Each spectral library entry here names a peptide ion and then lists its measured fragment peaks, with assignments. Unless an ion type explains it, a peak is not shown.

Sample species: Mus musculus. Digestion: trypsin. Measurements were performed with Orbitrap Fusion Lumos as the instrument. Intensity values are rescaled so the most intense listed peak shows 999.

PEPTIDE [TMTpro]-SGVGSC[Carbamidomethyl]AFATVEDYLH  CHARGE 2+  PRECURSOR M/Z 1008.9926
-----
* 156.077   999 y1
* 110.072   436 imm H
* 923.468   339 b7
* 120.081   164 imm F
* 136.076   160 imm Y
* 1070.528   152 b8
* 852.424   135 b6
* 269.161   131 y2
* 548.340   110 b3
* 392.248   73 b1
* 1141.560   66 b9
* 449.272   63 b2
* 520.345   62 a3
* 692.387   62 b5
* 201.124   60 int. TV
* 605.366   58 b4
* 305.216   49 whole tag
* 895.465   44 a7
* 432.230   41 y3
* 251.154   37 y2-H2O
* 219.115   37 int. AF
* 445.194   36 int. TVED
* 173.130   34 int. TV-CO
* 245.080   29 int. ED
* 344.145   28 int. VED
-----
Confidence: confident

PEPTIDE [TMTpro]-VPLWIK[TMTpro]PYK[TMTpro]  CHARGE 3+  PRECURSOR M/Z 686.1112
-----
* 404.285   999 b1
* 305.216   769 whole tag
* 711.440   743 y3
* 451.322   550 y1
* 376.290   509 a1
* 942.617   263 int. PLWIK[TMTpro]
* 159.092   238 imm W
* 614.415   237 b3
* 397.225   204 int. PLW
* 136.076   110 imm Y
* 1143.731   103 y4
* 800.502   90 b4
* 510.309   88 int. PLWI
* 721.958   61 y6²⁺
* 827.019   60 y8²⁺
* 913.595   56 b5
* 732.474   46 int. WIK[TMTpro]
* 628.913   44 y5²⁺
-----
Confidence: confident

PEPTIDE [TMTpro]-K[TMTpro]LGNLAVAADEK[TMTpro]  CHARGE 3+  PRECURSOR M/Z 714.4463
-----
* 511.338   999 b4²⁺
* 603.402   935 b6²⁺
* 567.879   812 b5²⁺
* 837.459   570 y5
* 580.362   534 y2
* 451.325   426 y1
* 766.429   384 y4
* 652.932   300 b7²⁺
* 305.216   261 whole tag
* 1007.587   233 y7
* 936.540   227 y6
* 695.393   222 y3
* 688.447   170 b8²⁺
* 369.264   162 b1²⁺
* 737.512   129 b1
* 562.353   126 y2-H2O
* 1021.675   124 b4
* 454.316   106 b3²⁺
* 1205.798   98 b6
* 1134.750   72 b5
-----
Confidence: confident

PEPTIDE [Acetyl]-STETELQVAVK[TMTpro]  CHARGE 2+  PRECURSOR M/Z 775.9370
-----
* 451.321   999 y1
* 443.180   818 b4-H2O
* 621.428   740 y3
* 572.223   706 b5-H2O
* 550.388   520 y2
* 213.087   508 b2-H2O
* 720.495   393 y4
* 231.098   368 b2
* 342.129   314 b3-H2O
* 461.190   284 b4
* 360.143   278 b3
* 305.216   252 whole tag
* 102.055   183 a1
* 242.152   147 int. LQ
* 590.236   138 b5
* 101.071   137 imm Q
* 831.529   99 y5-NH3
* 848.564   97 y5
* 203.105   68 a2
* 299.173   60 int. QVA
-----
Confidence: confident